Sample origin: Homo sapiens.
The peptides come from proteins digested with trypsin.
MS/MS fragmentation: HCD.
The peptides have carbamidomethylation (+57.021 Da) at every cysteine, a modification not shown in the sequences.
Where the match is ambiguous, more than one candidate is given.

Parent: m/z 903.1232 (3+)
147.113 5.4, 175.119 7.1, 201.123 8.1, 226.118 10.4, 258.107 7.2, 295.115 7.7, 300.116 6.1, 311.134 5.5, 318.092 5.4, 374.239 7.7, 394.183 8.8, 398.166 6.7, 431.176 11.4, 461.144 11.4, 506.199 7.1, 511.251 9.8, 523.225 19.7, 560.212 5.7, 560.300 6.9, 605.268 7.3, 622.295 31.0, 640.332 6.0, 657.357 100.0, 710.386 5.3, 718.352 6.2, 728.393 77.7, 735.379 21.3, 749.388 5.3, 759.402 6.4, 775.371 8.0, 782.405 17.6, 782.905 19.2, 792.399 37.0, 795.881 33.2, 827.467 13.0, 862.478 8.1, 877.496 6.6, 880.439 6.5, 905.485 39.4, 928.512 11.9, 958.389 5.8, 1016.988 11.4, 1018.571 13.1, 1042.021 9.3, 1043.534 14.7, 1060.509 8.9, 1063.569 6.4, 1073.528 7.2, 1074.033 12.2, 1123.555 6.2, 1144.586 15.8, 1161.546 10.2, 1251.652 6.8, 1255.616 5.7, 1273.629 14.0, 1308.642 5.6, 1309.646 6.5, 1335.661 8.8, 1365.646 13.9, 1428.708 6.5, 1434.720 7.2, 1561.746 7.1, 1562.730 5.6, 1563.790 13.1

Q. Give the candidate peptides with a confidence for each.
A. (+43.01)-HNVEVLGILSDDVETDTVAPGENLK, secure

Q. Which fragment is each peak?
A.
m/z 147.113: y1
m/z 201.123: int LS
m/z 226.118: int APG
m/z 295.115: b2
m/z 318.092: int SDD
m/z 374.239: y3
m/z 394.183: b3
m/z 398.166: int PGEN
m/z 431.176: int LSDD
m/z 506.199: b4-17
m/z 511.251: int PGENL
m/z 523.225: b4
m/z 560.300: y5
m/z 605.268: b5-17
m/z 622.295: b5
m/z 640.332: y6-17
m/z 657.357: y6
m/z 710.386: y7-18
m/z 718.352: b6-17
m/z 728.393: y7
m/z 735.379: b6
m/z 775.371: b7-17
m/z 792.399: b7
m/z 827.467: y8
m/z 877.496: a8
m/z 905.485: b8
m/z 928.512: y9
m/z 1016.988: b19-18^2
m/z 1018.571: b9
m/z 1043.534: y10
m/z 1144.586: y11
m/z 1255.616: y12-18
m/z 1273.629: y12
m/z 1335.661: b12
m/z 1434.720: b13

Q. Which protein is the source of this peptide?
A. Eukaryotic peptide chain release factor GTP-binding subunit ERF3A (GSPT1, P15170), residues 339 to 363.

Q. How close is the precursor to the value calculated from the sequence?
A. The deviation from the calculated m/z of 903.1189 is +4.8 ppm.